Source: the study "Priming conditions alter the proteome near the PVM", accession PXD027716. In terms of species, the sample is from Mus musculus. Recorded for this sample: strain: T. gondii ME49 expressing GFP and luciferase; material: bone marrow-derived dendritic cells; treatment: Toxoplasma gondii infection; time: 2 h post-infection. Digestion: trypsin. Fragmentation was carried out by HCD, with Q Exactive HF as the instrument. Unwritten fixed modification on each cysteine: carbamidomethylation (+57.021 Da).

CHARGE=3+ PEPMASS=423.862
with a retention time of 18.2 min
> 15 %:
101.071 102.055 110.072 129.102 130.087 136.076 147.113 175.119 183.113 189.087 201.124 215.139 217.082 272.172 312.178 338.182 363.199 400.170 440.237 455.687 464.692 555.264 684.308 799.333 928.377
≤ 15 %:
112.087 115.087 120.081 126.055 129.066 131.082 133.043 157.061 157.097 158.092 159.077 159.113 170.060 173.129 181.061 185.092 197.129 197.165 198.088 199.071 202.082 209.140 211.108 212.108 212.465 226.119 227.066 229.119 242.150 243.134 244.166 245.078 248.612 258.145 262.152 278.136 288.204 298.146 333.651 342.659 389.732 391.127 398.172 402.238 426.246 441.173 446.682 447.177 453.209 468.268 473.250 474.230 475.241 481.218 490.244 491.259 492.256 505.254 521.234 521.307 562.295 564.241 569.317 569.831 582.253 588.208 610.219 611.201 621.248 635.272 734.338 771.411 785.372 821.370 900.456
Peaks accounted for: 101.071 -> imm Q; 102.055 -> a1; 110.072 -> imm H; 112.087 -> imm R-NH3; 158.092 -> y1-NH3; 175.119 -> y1; 201.124 -> a2; 211.108 -> b2-H2O; 212.108 -> y3-NH3++; 229.119 -> b2; 278.136 -> y4++; 312.178 -> y2; 333.651 -> y5-H2O++; 342.659 -> y5++; 400.170 -> y6++; 440.237 -> y3; 455.687 -> y7-H2O++; 464.692 -> y7++; 521.234 -> y8++; 555.264 -> y4; 684.308 -> y5; 799.333 -> y6; 928.377 -> y7
Proposed peptides:
1. EVIEDEDQHR, probability 99%
Mods: none | Molecular formula: C51H80N16O22 | Calculated mass: 1268.5633 Da | Matched intensity: 36% | Bonds covered: 8 of 9 | Taxon: Mus musculus | Precursor neutral mass: 1268.564 Da